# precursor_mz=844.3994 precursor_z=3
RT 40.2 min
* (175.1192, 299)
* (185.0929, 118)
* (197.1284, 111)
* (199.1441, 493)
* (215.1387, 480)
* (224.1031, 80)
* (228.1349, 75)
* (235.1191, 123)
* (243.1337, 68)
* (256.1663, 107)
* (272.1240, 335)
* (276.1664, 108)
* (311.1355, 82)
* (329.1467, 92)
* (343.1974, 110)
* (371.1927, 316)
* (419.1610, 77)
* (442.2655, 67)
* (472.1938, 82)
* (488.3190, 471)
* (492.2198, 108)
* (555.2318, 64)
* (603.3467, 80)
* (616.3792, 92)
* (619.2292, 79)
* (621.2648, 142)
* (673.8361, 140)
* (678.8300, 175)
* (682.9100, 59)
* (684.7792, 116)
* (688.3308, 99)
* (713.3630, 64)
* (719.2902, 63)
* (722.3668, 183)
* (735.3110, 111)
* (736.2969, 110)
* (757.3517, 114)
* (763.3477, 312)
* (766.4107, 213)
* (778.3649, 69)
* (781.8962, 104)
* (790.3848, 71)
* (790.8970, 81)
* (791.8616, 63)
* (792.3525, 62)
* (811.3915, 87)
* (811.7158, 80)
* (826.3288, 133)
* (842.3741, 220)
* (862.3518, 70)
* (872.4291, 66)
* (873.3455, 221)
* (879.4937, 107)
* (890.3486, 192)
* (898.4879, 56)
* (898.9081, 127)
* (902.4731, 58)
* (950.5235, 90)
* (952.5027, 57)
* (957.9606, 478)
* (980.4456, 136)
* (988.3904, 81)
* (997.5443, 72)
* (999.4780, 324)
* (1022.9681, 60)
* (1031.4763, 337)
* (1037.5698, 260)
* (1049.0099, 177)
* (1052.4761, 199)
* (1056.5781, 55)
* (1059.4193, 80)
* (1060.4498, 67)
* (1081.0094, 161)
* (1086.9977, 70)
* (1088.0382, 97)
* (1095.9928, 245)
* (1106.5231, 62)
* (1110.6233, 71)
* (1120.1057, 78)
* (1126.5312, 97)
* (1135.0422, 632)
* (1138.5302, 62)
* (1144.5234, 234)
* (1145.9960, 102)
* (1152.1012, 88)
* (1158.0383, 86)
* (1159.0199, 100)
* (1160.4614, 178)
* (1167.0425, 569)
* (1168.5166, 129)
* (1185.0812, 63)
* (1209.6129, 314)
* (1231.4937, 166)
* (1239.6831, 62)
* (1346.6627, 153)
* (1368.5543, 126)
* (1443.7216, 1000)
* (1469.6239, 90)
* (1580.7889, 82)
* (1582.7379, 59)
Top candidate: VVGDVM[Oxidation]GNYHPHGDSAIYDTLVR [0.90]
Formula: C110H167N31O36S
Mass error: -5.8 ppm
Bond coverage: 17 of 22
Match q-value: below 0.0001
Interpreted peaks: 1443.7216 = y13; 1135.0422 = y21-CH4SO^2+; 1167.0425 = y21^2+; 199.1441 = b2; 215.1387 = int(TL); 957.9606 = y17^2+; 488.3190 = y4; 1031.4763 = y18^2+; 272.1240 = int(VGD); 999.4780 = y18-CH4SO^2+; 371.1927 = b4; 1209.6129 = y11; 175.1192 = y1; 1037.5698 = y9; 766.4107 = y6; 722.3668 = y13^2+; 1049.0099 = y19-CH4SO^2+; 1081.0094 = y19^2+; 1346.6627 = y12; 673.8361 = y12^2+; 1168.5166 = b11-NH3; 235.1191 = int(HP); 197.1284 = int(TL-H2O); 343.1974 = a4; 879.4937 = y7; 256.1663 = b3; 781.8962 = y14-H2O^2+; 950.5235 = y8; 1158.0383 = y21-H2O^2+; 472.1938 = int(GNYH); 1580.7889 = y14; 790.8970 = y14^2+; 603.3467 = y5; 419.1610 = int(GDVM[Oxidation]); 778.3649 = y21^3+; 872.4291 = y15^2+; 713.3630 = y13-H2O^2+; 1138.5302 = y20^2+; 1106.5231 = y20-CH4SO^2+; 1022.9681 = y18-NH3^2+
Looks chimeric with: ELPSGSYLTLTHATADHDEGMER, 3+, precursor 844.06. Ions: 243.1337 = b2; 621.2648 = y5; 736.2969 = y6; 1059.4193 = y9; 1160.4614 = y10; 1368.5543 = y12

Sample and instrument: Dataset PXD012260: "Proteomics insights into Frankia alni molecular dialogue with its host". Source organism: Frankia alni ACN14a. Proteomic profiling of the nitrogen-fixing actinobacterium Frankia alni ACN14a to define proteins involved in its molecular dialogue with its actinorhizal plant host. The sample was digested using trypsin. Data were collected on Q Exactive.